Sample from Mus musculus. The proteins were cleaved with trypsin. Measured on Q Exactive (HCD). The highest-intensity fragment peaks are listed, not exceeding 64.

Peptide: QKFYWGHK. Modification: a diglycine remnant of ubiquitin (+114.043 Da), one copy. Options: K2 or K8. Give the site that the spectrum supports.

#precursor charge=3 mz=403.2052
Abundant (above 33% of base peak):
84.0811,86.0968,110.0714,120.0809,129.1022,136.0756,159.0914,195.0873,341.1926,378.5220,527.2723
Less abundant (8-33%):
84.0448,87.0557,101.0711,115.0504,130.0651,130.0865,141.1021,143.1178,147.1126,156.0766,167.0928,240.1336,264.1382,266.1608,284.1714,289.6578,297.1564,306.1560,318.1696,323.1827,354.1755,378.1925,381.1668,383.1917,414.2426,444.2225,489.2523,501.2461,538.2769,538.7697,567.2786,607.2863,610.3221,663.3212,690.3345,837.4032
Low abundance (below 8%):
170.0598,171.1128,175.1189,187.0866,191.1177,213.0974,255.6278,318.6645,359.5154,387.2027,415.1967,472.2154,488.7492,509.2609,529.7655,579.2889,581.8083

Judged by y2 at 284.1714, y3 at 341.1926 and y4 at 527.2723, the fit is to K2 and not to K8. The modification resides on K2; written in full, QK[+114.0429]FYWGHK.

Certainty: 99%
Marked peaks:
ion	m/z
Imm-Q-NH3	84.0448
Imm-K-NH3	84.0811
a1	101.0711
Imm-H	110.0714
Imm-F	120.0809
y1-H2O	129.1022
y1-NH3	130.0865
Imm-Y	136.0756
y1	147.1126
Imm-W	159.0914
internal GH-CO	167.0928
internal GH	195.0873
y4-NH3²⁺	255.6278
y4²⁺	264.1382
y2-H2O	266.1608
y2	284.1714
y3-H2O	323.1827
y3	341.1926
b2-NH3	354.1755
internal WGH	381.1668
b3-NH3	501.2461
y4-H2O	509.2609
y4	527.2723
b4-H2O	663.3212
y5	690.3345
y6	837.4032